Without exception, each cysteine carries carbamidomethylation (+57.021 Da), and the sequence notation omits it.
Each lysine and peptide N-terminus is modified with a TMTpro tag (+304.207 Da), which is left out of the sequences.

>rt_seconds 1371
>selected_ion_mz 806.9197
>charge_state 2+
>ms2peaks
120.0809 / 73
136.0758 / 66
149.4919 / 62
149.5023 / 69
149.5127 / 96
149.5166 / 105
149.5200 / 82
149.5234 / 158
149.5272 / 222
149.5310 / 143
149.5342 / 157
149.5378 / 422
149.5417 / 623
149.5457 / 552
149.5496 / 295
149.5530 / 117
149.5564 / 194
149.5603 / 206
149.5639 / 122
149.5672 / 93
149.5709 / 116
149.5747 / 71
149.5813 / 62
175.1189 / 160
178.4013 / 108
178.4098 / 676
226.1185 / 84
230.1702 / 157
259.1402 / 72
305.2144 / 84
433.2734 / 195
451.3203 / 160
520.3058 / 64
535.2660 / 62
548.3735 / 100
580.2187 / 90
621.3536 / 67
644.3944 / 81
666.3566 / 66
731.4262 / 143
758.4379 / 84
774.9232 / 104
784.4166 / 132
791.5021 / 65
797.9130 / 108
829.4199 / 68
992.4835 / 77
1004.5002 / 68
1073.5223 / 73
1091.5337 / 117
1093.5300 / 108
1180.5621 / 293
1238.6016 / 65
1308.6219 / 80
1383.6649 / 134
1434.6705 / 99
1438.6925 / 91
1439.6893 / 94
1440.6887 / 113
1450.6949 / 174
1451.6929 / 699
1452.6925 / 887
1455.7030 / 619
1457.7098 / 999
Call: QSTYYGSFVTR (confidence 99%)
Mods: only the fixed ones | Molecular formula: C67[13C]7H110N16[15N]2O22 | Monoisotopic mass: 1611.8218 Da | Intensity explained: 17% | Bond coverage: 9 of 10 | Source protein: Eukaryotic translation initiation factor 3 subunit H (EIF3H, O15372) | Protein positions: 121-131 | Species: Homo sapiens | Cleavage: one end was not made by the enzyme | Residues the ladder does not order: V9-T10
What each peak is: 1180.5621 y10, 433.2734 b1, 175.1189 y1, 784.4166 b4, 1091.5337 b7, 797.9130 precursor-H2O^2+, 1093.5300 y9, 305.2144 cleaved tag, 992.4835 y8, 120.0809 immonium F, 1073.5223 b7-H2O, 259.1402 y2-NH3, 829.4199 y7, 1004.5002 b6, 621.3536 b3, 666.3566 y6, 136.0758 immonium Y, 1238.6016 b8, 520.3058 b2

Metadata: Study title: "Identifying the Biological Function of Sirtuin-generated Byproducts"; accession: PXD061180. The sample derives from Homo sapiens. Sample conditions: strain: HCT116; material: cell lysate; extract: soluble fraction after 48-58 °C heat gradient; multiplexed treatments: water control, O-acetyl-ADP-ribose, ADP-ribose, nicotinamide, NAD, AMP (1 mM each). The proteins had been digested by trypsin. The mass spectrometer used was Orbitrap Fusion Lumos, with HCD as the fragmentation method.